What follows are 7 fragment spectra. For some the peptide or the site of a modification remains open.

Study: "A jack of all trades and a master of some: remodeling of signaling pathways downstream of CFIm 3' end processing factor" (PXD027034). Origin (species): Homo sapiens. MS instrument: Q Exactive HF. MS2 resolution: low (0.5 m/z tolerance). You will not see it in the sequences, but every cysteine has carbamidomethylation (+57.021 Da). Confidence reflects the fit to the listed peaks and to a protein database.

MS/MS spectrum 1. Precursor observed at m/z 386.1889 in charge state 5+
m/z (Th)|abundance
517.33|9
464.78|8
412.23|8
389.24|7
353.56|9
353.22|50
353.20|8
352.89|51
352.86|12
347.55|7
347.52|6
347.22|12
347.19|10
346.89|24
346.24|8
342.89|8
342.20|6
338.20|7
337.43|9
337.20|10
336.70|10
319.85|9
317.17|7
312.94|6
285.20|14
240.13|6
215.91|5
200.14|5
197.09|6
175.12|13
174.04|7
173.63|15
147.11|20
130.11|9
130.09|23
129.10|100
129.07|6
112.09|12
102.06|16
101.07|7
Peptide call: no reliable match

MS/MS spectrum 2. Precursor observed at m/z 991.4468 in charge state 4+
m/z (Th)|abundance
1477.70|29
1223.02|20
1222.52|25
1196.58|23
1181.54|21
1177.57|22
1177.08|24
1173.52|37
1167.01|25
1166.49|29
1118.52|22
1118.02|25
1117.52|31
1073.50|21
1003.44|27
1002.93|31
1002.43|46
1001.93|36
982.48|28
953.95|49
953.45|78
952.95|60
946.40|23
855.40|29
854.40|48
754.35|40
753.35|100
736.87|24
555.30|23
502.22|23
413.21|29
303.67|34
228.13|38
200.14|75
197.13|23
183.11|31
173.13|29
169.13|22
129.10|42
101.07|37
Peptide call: none found

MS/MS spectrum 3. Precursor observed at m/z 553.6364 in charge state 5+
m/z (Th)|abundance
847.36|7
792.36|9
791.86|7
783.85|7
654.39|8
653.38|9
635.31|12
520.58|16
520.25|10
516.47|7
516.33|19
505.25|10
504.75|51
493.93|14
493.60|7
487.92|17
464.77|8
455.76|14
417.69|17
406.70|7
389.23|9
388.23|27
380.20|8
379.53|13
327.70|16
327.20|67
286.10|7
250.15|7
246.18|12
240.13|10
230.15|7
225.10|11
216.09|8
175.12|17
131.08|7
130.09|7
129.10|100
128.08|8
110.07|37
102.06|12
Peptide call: no confident match

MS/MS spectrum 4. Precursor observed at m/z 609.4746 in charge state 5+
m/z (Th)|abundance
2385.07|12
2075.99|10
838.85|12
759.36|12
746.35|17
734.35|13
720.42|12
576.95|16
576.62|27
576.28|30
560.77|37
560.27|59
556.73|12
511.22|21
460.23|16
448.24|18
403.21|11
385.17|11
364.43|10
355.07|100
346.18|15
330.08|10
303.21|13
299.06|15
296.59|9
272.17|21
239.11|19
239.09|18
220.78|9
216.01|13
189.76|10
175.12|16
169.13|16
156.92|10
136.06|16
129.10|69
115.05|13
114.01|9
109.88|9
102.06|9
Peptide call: not identified

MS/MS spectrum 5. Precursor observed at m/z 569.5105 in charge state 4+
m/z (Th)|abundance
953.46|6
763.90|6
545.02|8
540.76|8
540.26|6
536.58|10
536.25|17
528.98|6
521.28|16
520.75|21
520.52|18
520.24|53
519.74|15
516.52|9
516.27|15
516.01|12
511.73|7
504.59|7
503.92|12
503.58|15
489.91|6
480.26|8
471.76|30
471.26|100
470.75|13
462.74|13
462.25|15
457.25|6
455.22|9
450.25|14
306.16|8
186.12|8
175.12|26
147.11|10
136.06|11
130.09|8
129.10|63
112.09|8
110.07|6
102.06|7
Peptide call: no reliable match

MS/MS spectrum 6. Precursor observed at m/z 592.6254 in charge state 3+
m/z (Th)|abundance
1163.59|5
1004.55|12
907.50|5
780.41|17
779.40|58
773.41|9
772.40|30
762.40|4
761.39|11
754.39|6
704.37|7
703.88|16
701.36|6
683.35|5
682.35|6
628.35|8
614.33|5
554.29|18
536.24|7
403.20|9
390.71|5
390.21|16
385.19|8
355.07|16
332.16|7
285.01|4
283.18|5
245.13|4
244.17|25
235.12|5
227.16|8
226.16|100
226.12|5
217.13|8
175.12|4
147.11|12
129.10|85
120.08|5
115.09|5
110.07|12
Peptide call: unidentified

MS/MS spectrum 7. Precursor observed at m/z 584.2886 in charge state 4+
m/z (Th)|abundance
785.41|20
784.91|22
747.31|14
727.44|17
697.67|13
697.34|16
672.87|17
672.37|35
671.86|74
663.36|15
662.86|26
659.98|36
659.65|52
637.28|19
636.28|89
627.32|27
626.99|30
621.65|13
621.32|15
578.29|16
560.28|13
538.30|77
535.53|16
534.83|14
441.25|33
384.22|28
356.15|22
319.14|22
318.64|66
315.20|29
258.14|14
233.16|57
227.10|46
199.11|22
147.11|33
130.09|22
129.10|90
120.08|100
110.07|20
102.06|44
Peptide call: unknown